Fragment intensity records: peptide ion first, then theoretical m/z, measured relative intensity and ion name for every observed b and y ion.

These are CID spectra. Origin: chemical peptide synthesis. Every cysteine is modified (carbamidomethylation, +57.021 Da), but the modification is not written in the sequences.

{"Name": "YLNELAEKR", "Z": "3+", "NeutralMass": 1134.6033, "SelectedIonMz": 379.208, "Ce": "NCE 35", "Mz": [152.11,175.12,216.63,252.15,277.15,303.21,308.69,373.21,391.20,432.26,481.25,486.78,503.29,520.24,616.38,633.32,704.36,745.42,833.40,859.46], "height": [1,2,2,2,23,9,15,1,2,4,1,100,8,3,7,1,1,1,1,1], "assignment": ["y2++","y1","y3++","y4++","b2","y2","y5++","y6++","b3","y3","b8++","y8++","y4","b4","y5","b5","b6","y6","b7","y7"]}

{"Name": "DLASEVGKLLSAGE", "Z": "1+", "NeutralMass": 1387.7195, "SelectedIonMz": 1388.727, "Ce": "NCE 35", "Mz": [476.24,516.23,589.32,615.30,672.32,717.41,774.44,800.41,873.50,913.50,1002.55,1026.58,1089.58,1113.61,1160.62,1184.65,1241.67,1273.70], "height": [5,11,4,39,23,17,63,25,25,100,11,65,10,25,11,24,6,15], "assignment": ["y5","b5","y6","b6","b7","y7","y8","b8","y9","b9","y10","b10","y11","b11","y12","b12","b13","y13"]}

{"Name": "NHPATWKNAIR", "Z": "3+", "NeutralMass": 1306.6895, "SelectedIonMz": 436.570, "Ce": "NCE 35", "Mz": [126.56,144.61,175.08,175.12,180.12,210.60,237.15,252.11,261.13,288.20,301.19,349.16,354.17,359.24,394.23,418.21,444.76,473.28,475.24,480.27,510.75,521.25,567.30,597.33,601.38,707.33,787.46,835.42,888.51,949.46,959.54,1020.50,1056.59], "height": [1,1,9,9,1,1,7,92,1,10,12,1,1,16,7,8,6,100,4,6,2,8,4,3,13,13,4,3,3,1,1,1,1], "assignment": ["b2++","y2++","b3++","y1","y3++","b4++","y4++","b2","b5++","y2","y5++","b3","b6++","y3","y6++","b7++","y7++","y4","b8++","y8++","b9++","b5","b10++","y10++","y5","b6","y6","b7","y7","b8","y8","b9","y9"]}

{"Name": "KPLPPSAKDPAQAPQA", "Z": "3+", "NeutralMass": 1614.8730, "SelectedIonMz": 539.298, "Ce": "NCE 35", "Mz": [170.12,218.11,226.15,267.18,315.17,339.24,346.21,386.20,410.26,436.29,463.24,467.77,498.76,514.26,516.30,533.34,542.28,551.82,585.30,615.85,620.38,639.33,651.36,682.35,691.41,695.87,699.89,744.40,763.92,797.38,819.51,925.47,934.54,996.51,1083.54,1102.63,1301.72], "height": [1,1,17,1,26,3,1,15,5,3,4,11,6,5,10,30,1,6,4,55,2,4,100,6,4,4,12,16,83,3,1,1,1,1,1,1,1], "assignment": ["b3++","y2","b2","b5++","y3","b3","b7++","y4","b8++","b4","y9++","b9++","y10++","y5","b10++","b5","y11++","b11++","y6","b12++","b6","y13++","b13++","y7","b7","y14++","b14++","y15++","b15++","y8","b8","y9","b9","y10","y11","b11","b13"]}

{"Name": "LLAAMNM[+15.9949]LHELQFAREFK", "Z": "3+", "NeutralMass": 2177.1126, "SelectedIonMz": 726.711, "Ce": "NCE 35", "Mz": [227.18,294.18,298.21,369.25,399.22,423.22,463.25,500.29,506.26,519.79,579.32,584.31,614.33,650.36,652.84,691.35,709.38,761.37,782.90,797.43,800.40,839.92,874.45,878.46,905.44,925.49,940.96,942.98,976.48,1011.51,1033.02,1038.57,1140.55,1167.62,1253.64,1304.67,1381.70,1417.76], "height": [3,2,3,1,1,1,1,1,1,1,1,1,1,2,2,2,10,1,1,2,1,14,1,1,23,1,28,10,100,1,6,1,1,1,1,1,1,1], "assignment": ["b2","y2","b3","b4","y6++","y3","y7++","b5","b9++","y8++","y4","y9++","b6","y5","y10++","b12++","y11++","b7","y12++","y6","b14++","y13++","b8","b15++","y14++","y7","y15++","b16++","y16++","b9","y17++","y8","b10","y9","b11","y10","b12","y11"]}

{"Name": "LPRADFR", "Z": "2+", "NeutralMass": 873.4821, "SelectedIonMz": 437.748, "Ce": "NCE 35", "Mz": [175.12,211.14,254.63,277.16,322.19,332.68,367.25,381.21,508.25,553.31,664.35,700.38,761.41], "height": [1,1,1,1,95,1,1,1,1,100,1,1,1], "assignment": ["y1","b2","y4++","b5++","y2","y5++","b3","y6++","y4","b5","y5","b6","y6"]}

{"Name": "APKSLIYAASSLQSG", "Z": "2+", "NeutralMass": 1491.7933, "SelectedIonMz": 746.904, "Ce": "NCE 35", "Mz": [291.13,297.19,384.22,387.23,404.21,422.75,458.27,491.25,497.31,501.78,545.30,578.28,601.84,610.39,649.32,665.87,709.39,711.39,720.35,773.46,844.49,883.42,915.53,996.50,1002.56,1089.59,1109.58,1196.62,1202.68,1324.71,1330.74], "height": [8,4,2,1,3,1,1,7,12,2,1,27,4,100,23,50,31,11,37,63,60,62,76,11,29,13,1,3,29,1,3], "assignment": ["y3","b3","b4","b7++","y4","b8++","b9++","y5","b5","b10++","b11++","y6","b12++","b6","y7","b13++","b14++","y14++","y8","b7","b8","y9","b9","y10","b10","b11","y11","y12","b12","y13","b13"]}

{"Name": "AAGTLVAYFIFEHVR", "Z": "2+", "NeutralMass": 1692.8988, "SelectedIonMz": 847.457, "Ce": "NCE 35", "Mz": [274.19,301.15,411.25,414.23,474.26,513.30,540.29,584.34,591.31,640.84,687.36,697.39,710.87,747.40,747.91,760.40,776.42,800.44,811.94,894.47,947.51,1007.56,1110.57,1154.62,1181.61,1280.68,1283.67,1393.76,1420.73,1494.81,1519.79,1551.83], "height": [3,2,15,6,1,6,27,5,3,4,47,12,1,8,8,1,17,39,2,6,68,7,78,3,100,37,3,8,4,1,7,1], "assignment": ["y2","b4","y3","b5","y7++","b6","y4","b7","y9++","y10++","y5","y11++","b13++","b8","y12++","b14++","y13++","y6","y14++","b9","y7","b10","y8","b11","y9","y10","b12","y11","b13","y12","b14","y13"]}

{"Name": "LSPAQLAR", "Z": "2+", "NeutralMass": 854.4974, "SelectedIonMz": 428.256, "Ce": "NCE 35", "Mz": [175.12,201.12,244.15,246.16,279.67,298.18,328.20,359.24,369.21,371.71,487.30,497.27,558.34,610.36,655.39,681.39,742.42], "height": [1,7,1,2,1,1,100,1,1,2,1,1,1,2,19,1,1], "assignment": ["y1","b2","y4++","y2","y5++","b3","y6++","y3","b4","y7++","y4","b5","y5","b6","y6","b7","y7"]}

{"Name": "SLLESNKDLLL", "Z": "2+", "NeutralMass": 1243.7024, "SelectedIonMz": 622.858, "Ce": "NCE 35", "Mz": [201.12,245.19,314.21,358.22,358.27,401.74,443.25,444.23,466.26,473.30,500.77,522.80,530.28,557.31,579.34,601.39,644.33,715.43,772.42,802.47,887.45,931.51,1000.53,1044.59,1113.61], "height": [2,10,3,1,1,1,7,2,1,1,24,10,2,100,1,2,2,3,4,7,3,6,58,3,12], "assignment": ["b2","y2","b3","y6++","y3","y7++","b4","b8++","y8++","y4","b9++","y9++","b5","b10++","y10++","y5","b6","y6","b7","y7","b8","y8","b9","y9","b10"]}

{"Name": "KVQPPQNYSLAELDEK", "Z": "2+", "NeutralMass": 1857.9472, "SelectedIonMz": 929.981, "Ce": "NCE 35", "Mz": [276.16,356.23,391.18,453.28,478.25,504.27,521.77,534.27,550.33,578.31,591.29,613.83,633.31,655.32,678.35,678.39,703.84,704.35,734.89,752.37,792.41,792.44,816.40,817.43,856.93,865.93,904.46,955.50,1042.53,1067.53,1155.62,1181.57,1226.65,1309.63,1355.70,1406.68,1468.78,1503.73,1583.81,1631.79,1712.85,1730.86], "height": [4,11,6,1,1,11,1,1,1,1,1,1,8,1,4,4,6,15,3,78,6,6,5,6,6,4,15,5,3,11,8,8,8,2,12,14,9,100,26,1,5,3], "assignment": ["y2","b3","y3","b4","b8++","y4","b9++","y9++","b5","b10++","y10++","b11++","y5","y11++","b12++","b6","y12++","y6","b13++","y13++","b14++","b7","y14++","y7","b15++","y15++","y8","b8","b9","y9","b10","y10","b11","y11","b12","y12","b13","y13","b14","y14","b15","y15"]}

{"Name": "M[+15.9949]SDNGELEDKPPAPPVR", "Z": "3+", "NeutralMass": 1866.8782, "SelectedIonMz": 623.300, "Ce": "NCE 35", "Mz": [175.12,234.65,235.07,270.17,274.19,318.70,350.10,367.22,371.24,431.27,464.14,468.29,488.78,521.17,539.33,553.30,568.23,609.85,616.76,636.38,650.21,665.28,674.37,700.80,702.88,733.44,749.33,759.90,763.29,797.86,861.53,892.34,976.56,1007.36,1105.60,1135.46,1218.68,1232.51,1400.60,1404.75], "height": [1,9,9,1,1,4,2,100,2,16,6,27,18,2,6,21,9,36,2,37,4,2,5,5,33,47,1,24,2,1,30,5,1,10,1,12,1,1,1,1], "assignment": ["y1","y4++","b2","y5++","y2","y6++","b3","y7++","y3","y8++","b4","y4","y9++","b5","y5","y10++","b10++","y11++","b11++","y6","b6","b12++","y12++","b13++","y13++","y7","b14++","y14++","b7","b15++","y8","b8","y9","b9","y10","b10","y11","b11","b13","y13"]}